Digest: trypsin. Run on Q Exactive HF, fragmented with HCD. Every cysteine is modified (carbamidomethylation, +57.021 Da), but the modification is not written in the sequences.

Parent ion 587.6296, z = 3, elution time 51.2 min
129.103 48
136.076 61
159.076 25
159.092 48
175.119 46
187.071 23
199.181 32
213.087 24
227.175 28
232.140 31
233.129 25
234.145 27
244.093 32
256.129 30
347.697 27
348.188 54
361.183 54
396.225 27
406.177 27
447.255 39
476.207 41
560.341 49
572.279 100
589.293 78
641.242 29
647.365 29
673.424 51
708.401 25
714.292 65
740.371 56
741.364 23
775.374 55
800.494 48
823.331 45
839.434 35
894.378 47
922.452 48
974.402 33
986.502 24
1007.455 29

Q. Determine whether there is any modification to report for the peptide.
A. The answer is no.

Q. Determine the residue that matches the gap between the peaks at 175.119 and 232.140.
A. For a gap of 57.021, the match is glycine (G), with residue mass 57.021.

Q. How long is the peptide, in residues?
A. Residue count: 16.

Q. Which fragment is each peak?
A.
- imm W, 159.092
- y1, 175.119
- y2, 232.140
- y3, 361.183
- y4, 476.207
- b6, 572.279
- y5, 589.293
- b8, 740.371
- y6, 775.374
- b9, 839.434
- y7, 922.452
- b10, 986.502

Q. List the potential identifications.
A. ARATGDPAVFWLDEGR 0.99

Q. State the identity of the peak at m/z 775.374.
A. That's y6 at m/z 775.374, in other words the last 6 residues (WLDEGR), charge 1+.